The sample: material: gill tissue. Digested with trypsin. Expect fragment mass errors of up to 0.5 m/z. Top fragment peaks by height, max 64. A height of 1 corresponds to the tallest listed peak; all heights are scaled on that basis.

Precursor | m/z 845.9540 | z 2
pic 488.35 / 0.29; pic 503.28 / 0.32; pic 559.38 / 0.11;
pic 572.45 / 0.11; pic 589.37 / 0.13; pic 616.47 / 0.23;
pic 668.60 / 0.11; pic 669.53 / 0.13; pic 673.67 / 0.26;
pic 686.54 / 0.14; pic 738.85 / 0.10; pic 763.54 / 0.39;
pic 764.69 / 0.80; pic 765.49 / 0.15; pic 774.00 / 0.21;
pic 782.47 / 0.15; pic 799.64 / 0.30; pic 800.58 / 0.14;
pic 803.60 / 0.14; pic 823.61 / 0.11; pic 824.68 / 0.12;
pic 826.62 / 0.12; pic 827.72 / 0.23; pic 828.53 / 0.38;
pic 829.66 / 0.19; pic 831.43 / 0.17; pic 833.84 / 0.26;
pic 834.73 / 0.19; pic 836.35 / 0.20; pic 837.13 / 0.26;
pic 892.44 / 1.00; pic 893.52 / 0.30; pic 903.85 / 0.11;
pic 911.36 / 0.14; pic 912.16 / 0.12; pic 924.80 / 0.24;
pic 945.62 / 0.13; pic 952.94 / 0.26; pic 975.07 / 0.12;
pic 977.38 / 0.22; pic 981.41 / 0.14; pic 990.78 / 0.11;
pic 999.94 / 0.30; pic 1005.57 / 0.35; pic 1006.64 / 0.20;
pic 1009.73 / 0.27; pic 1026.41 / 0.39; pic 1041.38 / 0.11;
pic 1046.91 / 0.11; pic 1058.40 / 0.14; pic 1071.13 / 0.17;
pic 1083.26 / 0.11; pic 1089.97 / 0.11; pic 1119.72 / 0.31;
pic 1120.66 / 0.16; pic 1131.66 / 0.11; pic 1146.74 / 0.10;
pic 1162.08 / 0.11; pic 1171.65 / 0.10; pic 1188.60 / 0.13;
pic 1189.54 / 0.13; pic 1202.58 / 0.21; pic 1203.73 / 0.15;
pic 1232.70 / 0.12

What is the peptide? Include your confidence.
  TLEDLNIEFINLTR 0.99

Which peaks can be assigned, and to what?
892.44 (y7), 763.54 (y6), 1005.57 (y8), 503.28 (y4), 1119.72 (y9), 799.64 (b7), 893.52 (y7 13C), 837.13 (precursor-H2O²⁺), 616.47 (y5), 1006.64 (y8 13C), 1120.66 (y9 13C), 782.47 (b7-NH3), 800.58 (b7 13C), 686.54 (b6), 669.53 (b6-NH3), 1188.60 (b10), 1232.70 (y10), 572.45 (b5), 1171.65 (b10-NH3)

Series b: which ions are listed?
b5, b6, b7 and b10.

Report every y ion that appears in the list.
y4, y5, y6, y7, y8, y9 and y10.

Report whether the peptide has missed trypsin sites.
There are none.

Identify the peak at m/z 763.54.
The peak at m/z 763.54 is y6: the last 6 residues (FINLTR), charge 1+.